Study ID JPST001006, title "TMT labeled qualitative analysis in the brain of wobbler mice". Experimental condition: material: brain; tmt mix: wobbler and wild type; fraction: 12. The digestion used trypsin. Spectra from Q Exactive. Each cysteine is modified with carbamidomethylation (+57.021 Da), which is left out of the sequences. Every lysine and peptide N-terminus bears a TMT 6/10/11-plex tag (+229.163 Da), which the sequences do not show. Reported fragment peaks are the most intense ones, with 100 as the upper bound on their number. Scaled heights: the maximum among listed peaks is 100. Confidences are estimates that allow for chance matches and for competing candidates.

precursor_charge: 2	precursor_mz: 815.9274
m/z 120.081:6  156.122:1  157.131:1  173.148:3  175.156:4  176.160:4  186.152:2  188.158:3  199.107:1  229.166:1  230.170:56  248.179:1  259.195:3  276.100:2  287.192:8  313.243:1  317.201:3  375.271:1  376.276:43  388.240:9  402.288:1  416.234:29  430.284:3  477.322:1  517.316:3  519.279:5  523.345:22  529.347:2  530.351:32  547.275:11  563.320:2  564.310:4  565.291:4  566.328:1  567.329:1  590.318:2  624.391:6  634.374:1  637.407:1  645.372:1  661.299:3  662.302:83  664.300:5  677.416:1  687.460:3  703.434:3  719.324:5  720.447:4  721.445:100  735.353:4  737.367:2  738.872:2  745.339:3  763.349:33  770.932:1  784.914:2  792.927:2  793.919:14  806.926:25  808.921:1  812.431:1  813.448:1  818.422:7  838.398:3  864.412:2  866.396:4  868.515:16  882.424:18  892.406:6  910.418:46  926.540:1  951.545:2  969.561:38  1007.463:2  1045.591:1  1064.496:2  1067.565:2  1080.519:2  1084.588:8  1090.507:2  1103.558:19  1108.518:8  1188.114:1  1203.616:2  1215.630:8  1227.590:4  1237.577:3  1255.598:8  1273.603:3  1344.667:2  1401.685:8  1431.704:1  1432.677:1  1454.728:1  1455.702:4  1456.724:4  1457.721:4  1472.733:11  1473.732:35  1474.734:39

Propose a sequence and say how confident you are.
GEMDTFPTFK
Estimated probability: 99%

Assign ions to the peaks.
376.276 y1 +K, 523.345 y2 +F, 624.391 y3 +T, 721.445 y4 +P, 868.515 y5 +F, 969.561 y6 +T, 1084.588 y7 +D, 1215.630 y8 +M, 1344.667 y9 +E, 287.192 b1 +G, 416.234 b2 +E, 547.275 b3 +M, 662.302 b4 +D, 763.349 b5 +T, 910.418 b6 +F, 1007.463 b7 +P, 1108.518 b8 +T, 1255.598 b9 +F, 703.434 y4-H2O, 951.545 y6-H2O, 1067.565 y7-NH3, 745.339 b5-H2O, 892.406 b6-H2O, 1090.507 b8-H2O, 1237.577 b9-H2O, 259.195 a1, 388.240 a2, 519.279 a3, 735.353 a5, 882.424 a6, 1080.519 a8, 1227.590 a9, 806.926 prec-H2O++, 199.107 PT internal, 120.081 imm F, 230.170 cleaved tag

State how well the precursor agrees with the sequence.
Theoretical m/z 815.9312; mass error -4.6 ppm.

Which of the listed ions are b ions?
b1, b2, b3, b4, b5, b6, b7, b8 and b9.

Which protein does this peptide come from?
ATP synthase peripheral stalk subunit F6, mitochondrial (Atp5pf, P97450), residues 85 to 94.

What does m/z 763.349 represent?
m/z 763.349, ion b5, the first 5 residues (GEMDT), charge 1+.